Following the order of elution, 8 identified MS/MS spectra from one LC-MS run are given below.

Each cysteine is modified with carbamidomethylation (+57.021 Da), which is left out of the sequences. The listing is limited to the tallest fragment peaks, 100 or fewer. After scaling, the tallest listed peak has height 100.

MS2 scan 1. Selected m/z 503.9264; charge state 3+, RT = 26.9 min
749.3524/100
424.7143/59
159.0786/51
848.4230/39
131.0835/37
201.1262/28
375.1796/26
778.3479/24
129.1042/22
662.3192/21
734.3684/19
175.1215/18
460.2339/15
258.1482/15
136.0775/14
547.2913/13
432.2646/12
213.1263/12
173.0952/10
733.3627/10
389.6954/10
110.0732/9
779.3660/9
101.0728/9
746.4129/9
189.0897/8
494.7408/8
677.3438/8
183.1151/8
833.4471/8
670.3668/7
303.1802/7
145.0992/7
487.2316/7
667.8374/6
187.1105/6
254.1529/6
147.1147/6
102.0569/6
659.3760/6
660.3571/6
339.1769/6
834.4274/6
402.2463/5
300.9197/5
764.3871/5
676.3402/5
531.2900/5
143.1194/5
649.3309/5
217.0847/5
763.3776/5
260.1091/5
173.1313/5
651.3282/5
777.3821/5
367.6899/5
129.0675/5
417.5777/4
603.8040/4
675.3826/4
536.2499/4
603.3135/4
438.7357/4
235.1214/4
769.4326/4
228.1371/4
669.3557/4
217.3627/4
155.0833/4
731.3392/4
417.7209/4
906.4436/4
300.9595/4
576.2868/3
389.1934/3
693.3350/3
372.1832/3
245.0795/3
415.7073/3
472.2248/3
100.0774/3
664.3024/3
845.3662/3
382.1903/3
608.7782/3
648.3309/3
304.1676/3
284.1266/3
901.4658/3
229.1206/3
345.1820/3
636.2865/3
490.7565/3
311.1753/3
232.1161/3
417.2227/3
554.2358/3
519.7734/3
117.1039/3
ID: ASQQGHQIEEVGAR
Chance of being right: 95%
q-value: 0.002
Protein match: Ketol-acid reductoisomerase (NADP(+)) (ilvC, A0AAW9K7F9)
Fragment annotation:
175.1215 → y1
303.1802 → y3
402.2463 → y4
531.2900 → y5
901.4658 → y8
519.7734 → y9^2
676.3402 → y12^2
159.0786 → b2
603.3135 → y11-H2O^2
603.8040 → y11-NH3^2
667.8374 → y12-NH3^2
131.0835 → a2
101.0728 → Q immonium
102.0569 → E immonium
110.0732 → H immonium

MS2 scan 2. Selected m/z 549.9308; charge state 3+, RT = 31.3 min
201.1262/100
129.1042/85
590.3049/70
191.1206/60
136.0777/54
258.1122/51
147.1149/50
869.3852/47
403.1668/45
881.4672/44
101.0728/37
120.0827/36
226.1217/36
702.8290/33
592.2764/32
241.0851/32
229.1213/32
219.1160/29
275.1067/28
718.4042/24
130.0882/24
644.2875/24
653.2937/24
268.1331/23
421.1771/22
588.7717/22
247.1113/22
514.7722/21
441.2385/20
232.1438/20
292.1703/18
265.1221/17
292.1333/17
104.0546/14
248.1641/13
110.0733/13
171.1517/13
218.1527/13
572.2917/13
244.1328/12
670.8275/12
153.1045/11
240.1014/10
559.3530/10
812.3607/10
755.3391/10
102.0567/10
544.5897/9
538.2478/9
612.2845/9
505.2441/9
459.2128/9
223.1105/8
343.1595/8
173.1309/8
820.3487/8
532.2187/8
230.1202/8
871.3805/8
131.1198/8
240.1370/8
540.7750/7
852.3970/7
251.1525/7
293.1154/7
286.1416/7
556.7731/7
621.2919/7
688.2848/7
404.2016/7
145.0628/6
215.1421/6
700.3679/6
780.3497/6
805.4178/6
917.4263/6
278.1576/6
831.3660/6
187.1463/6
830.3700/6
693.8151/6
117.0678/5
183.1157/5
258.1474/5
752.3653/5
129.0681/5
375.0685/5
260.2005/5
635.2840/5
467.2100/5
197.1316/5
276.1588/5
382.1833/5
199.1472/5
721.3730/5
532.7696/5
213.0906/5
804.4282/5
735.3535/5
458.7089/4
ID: GSVVETGTHDELM(+15.99)EK
Chance of being right: 99%
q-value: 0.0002
Protein match: ABC transporter ATP-binding protein (RAK27_01380, A0AAW9JUH4)
Fragment annotation:
147.1149 → y1
276.1588 → y2
780.3497 → y6
459.2128 → y7^2
538.2478 → y9^2
588.7717 → y10^2
653.2937 → y11^2
702.8290 → y12^2
752.3653 → y13^2
145.0628 → b2
244.1328 → b3
129.1042 → y1-H2O
130.0882 → y1-NH3
258.1474 → y2-H2O
556.7731 → y10-CH4SO^2
621.2919 → y11-CH4SO^2
644.2875 → y11-H2O^2
670.8275 → y12-CH4SO^2
226.1217 → b3-H2O
117.0678 → a2
102.0567 → E immonium
104.0546 → M immonium
110.0733 → H immonium
Probably co-isolated: DLGGYSTGDGR (2+), giving b2 229.1213, y2 232.1438, b3 286.1416, y5 505.2441, y6 592.2764, y7 755.3391, y8 812.3607, y9 869.3852

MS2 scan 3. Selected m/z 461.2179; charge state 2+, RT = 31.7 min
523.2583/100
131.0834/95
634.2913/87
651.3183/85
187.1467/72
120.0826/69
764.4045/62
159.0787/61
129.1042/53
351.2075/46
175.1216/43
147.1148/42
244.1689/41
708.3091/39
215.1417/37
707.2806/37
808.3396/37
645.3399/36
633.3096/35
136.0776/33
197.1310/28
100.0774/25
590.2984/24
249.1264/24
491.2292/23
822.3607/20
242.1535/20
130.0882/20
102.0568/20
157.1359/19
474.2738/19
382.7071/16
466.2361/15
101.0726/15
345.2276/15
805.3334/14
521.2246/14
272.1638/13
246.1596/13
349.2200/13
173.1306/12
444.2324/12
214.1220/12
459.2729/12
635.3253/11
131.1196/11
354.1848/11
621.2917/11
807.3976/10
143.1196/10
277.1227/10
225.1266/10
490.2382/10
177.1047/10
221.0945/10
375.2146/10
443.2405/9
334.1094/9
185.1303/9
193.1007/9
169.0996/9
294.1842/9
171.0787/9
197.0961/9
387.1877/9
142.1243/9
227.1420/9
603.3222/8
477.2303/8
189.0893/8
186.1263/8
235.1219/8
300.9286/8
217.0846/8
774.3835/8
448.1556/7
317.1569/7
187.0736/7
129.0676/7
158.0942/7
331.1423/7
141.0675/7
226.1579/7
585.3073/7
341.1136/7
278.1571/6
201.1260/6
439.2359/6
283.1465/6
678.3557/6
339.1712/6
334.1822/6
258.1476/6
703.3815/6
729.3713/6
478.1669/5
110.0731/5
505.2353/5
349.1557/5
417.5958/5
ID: VNSMDMPK
Chance of being right: 90%
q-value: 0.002
Protein match: Primosomal protein DnaI (dnaI, A0AAW9JTC8)
Fragment annotation:
147.1148 → y1
244.1689 → y2
375.2146 → y3
490.2382 → y4
708.3091 → y6
822.3607 → y7
214.1220 → b2
129.1042 → y1-H2O
130.0882 → y1-NH3
226.1579 → y2-H2O
227.1420 → y2-NH3
805.3334 → y7-NH3
197.0961 → b2-NH3
283.1465 → b3-H2O
186.1263 → a2

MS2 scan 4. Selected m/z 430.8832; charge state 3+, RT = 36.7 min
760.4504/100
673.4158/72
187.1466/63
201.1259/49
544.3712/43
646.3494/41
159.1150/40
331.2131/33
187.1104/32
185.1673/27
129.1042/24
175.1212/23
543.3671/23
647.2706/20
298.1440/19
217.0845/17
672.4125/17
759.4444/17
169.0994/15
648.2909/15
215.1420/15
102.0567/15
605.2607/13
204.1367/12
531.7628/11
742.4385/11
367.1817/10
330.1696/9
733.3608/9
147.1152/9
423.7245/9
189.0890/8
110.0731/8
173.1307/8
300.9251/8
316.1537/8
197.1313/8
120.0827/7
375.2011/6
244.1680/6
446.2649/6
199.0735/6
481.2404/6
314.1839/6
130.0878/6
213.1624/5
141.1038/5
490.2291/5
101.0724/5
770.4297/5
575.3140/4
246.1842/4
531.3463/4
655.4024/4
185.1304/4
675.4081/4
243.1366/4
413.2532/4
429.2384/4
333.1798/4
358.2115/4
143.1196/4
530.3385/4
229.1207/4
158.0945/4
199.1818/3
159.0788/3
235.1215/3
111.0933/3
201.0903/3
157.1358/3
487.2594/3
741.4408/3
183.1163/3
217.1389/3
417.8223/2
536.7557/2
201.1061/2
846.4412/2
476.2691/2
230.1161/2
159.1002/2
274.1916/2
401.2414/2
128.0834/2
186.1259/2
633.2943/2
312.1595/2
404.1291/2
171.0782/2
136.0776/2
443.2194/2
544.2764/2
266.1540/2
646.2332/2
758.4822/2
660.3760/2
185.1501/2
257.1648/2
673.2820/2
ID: DLTDIKDDAER
Chance of being right: 99%
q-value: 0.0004
Protein match: 16S rRNA (cytosine(967)-C(5))-methyltransferase (rsmB, A0AAW9JV06)
Fragment annotation:
175.1212 → y1
375.2011 → y3
490.2291 → y4
605.2607 → y5
733.3608 → y6
367.1817 → y6^2
846.4412 → y7
423.7245 → y7^2
481.2404 → y8^2
531.7628 → y9^2
229.1207 → b2
330.1696 → b3
158.0945 → y1-NH3
312.1595 → b3-H2O
201.1259 → a2
102.0567 → E immonium

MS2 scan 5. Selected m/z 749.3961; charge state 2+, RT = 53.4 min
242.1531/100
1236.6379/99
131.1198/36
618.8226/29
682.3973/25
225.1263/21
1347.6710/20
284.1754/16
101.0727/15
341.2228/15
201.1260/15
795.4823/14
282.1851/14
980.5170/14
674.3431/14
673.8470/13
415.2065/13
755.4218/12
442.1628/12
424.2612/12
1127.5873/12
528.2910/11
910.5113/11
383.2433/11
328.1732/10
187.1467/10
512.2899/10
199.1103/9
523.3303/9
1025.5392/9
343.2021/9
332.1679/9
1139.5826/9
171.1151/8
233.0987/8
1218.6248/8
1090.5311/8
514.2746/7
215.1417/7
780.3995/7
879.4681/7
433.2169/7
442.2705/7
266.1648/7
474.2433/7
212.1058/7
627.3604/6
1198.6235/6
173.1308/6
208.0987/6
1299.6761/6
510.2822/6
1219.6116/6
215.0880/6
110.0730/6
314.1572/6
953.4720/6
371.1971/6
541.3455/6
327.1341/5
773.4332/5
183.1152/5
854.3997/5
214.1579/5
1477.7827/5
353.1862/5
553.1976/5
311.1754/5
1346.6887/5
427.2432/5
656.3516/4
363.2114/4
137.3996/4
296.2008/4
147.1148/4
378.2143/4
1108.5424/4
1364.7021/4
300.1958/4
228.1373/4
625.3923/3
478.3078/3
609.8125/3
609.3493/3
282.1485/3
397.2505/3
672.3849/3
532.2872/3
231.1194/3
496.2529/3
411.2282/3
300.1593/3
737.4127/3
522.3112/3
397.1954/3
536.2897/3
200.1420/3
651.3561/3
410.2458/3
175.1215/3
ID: TPTAFTVEEALYR
Chance of being right: 90%
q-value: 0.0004
Protein match: HAD family hydrolase (RAK27_16435, A0AAW9K8W1)
Fragment annotation:
175.1215 → y1
522.3112 → y4
651.3561 → y5
780.3995 → y6
879.4681 → y7
980.5170 → y8
1127.5873 → y9
1198.6235 → y10
1299.6761 → y11
199.1103 → b2
300.1593 → b3
371.1971 → b4
282.1485 → b3-H2O
353.1862 → b4-H2O
171.1151 → a2
343.2021 → a4

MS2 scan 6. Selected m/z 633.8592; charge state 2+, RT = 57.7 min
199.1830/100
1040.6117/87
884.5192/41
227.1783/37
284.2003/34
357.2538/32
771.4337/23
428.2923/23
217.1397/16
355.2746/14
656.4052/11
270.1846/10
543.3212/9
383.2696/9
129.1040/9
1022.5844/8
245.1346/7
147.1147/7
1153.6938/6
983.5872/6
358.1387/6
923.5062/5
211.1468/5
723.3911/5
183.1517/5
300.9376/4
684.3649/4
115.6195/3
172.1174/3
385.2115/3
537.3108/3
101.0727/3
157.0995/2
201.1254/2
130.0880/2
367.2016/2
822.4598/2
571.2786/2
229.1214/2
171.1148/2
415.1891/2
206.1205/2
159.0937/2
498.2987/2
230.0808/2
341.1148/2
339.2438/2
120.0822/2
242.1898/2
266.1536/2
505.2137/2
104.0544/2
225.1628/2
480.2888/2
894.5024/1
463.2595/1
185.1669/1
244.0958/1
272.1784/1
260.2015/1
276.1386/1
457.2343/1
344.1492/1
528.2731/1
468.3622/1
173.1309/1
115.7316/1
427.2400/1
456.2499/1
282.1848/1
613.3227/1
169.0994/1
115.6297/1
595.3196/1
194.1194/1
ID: MIVTVWGLGYK
Chance of being right: 90%
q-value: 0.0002
Fragment annotation:
147.1147 → y1
367.2016 → y3
480.2888 → y4
537.3108 → y5
723.3911 → y6
822.4598 → y7
923.5062 → y8
1022.5844 → y9
245.1346 → b2
129.1040 → y1-H2O
130.0880 → y1-NH3
463.2595 → y4-NH3
427.2400 → b4-H2O
217.1397 → a2
104.0544 → M immonium
159.0937 → W immonium
Probably co-isolated: IIGVLDIDAPIK (2+), giving b2 227.1783, y2 260.2015, b3 284.2003, y3 357.2538, b4 383.2696, y4 428.2923, y5 543.3212, y6 656.4052, y7 771.4337, y8 884.5192, y9 983.5872, y10 1040.6117, y11 1153.6938

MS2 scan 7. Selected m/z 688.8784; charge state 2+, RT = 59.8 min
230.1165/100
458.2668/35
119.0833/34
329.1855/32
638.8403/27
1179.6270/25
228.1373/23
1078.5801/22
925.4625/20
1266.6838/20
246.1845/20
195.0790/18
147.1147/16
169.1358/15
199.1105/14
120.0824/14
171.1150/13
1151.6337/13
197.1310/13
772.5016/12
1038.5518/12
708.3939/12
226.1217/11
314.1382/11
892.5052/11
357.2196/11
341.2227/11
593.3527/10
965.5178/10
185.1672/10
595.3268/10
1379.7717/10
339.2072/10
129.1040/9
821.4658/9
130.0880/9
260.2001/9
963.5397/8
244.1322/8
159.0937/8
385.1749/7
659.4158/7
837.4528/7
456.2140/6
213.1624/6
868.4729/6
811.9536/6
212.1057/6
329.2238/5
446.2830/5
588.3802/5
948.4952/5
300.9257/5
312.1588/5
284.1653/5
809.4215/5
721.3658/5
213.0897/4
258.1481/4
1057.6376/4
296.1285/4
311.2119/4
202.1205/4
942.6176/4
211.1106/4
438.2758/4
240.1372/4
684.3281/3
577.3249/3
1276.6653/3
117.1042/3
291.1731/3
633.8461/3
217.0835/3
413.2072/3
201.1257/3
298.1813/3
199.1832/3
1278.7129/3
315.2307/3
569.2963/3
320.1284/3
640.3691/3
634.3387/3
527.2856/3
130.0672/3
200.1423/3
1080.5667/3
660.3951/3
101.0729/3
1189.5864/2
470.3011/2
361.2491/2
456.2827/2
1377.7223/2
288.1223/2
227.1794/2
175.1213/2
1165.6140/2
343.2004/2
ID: DGFDGILAGGITLK
Chance of being right: 90%
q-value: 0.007
Fragment annotation:
147.1147 → y1
260.2001 → y2
361.2491 → y3
588.3802 → y6
659.4158 → y7
772.5016 → y8
942.6176 → y10
1057.6376 → y11
320.1284 → b3
129.1040 → y1-H2O
130.0880 → y1-NH3
120.0824 → F immonium
Probably co-isolated: VPTDAAIDFWLK (2+), giving b2 197.1310, b3 298.1813, b4 413.2072, y3 446.2830, y4 593.3527, y6 821.4658, y7 892.5052, y8 963.5397, y10 1179.6270, y11 1276.6653

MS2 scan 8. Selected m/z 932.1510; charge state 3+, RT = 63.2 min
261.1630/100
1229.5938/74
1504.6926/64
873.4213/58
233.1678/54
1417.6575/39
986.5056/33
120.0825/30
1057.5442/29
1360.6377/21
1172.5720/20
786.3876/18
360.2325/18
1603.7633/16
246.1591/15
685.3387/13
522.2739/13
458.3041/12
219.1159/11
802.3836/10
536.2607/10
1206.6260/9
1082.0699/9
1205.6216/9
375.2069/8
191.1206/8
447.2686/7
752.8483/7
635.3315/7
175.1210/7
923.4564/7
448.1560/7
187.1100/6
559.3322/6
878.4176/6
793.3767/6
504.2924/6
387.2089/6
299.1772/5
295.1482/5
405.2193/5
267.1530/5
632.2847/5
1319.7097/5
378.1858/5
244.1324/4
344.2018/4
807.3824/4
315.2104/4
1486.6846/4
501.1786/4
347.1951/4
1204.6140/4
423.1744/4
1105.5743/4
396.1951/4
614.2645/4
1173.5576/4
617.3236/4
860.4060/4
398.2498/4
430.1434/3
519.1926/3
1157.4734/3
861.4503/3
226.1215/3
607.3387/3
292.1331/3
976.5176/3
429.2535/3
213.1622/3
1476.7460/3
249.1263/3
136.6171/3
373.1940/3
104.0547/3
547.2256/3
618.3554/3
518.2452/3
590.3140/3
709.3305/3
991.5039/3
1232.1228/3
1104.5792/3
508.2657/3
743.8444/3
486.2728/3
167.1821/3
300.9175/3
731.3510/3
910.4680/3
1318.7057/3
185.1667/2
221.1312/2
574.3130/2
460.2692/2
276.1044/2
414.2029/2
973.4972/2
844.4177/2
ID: AFIGNEPFVVMLGDDIM(+15.99)EDKVPLTK
Chance of being right: 90%
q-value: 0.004
Protein match: UTP--glucose-1-phosphate uridylyltransferase (galU, A0AAW9JYN3)
Fragment annotation:
458.3041 → y4
1476.7460 → y13
910.4680 → y16^2
1082.0699 → y19^2
1232.1228 → y22^2
219.1159 → b2
1205.6216 → b11
1318.7057 → b12
1057.5442 → b10-NH3
191.1206 → a2
104.0547 → M immonium
120.0825 → F immonium
1206.6260 → b11 iso1
Probably co-isolated: FLVSGMGDALSTYFEAR (2+), giving y1 175.1210, y2 246.1591, b2 261.1630, b3 360.2325, y3 375.2069, b4 447.2686, b5 504.2924, y4 522.2739, b6 635.3315, y5 685.3387, y6 786.3876, b8 807.3824, y7 873.4213, b9 878.4176, y8 986.5056, b10 991.5039, y10 1172.5720, y11 1229.5938, y12 1360.6377, y13 1417.6575, y14 1504.6926, y15 1603.7633

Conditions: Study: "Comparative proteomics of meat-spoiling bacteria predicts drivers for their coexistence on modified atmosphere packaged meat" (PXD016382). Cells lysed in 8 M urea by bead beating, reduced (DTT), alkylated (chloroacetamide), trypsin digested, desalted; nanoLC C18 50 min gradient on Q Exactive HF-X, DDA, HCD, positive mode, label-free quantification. Sample details: material: bacterial cells; medium: meat simulation medium; time: exponential growth phase. Digestion protease: trypsin. MS instrument: Q Exactive HF-X | fragmentation: HCD.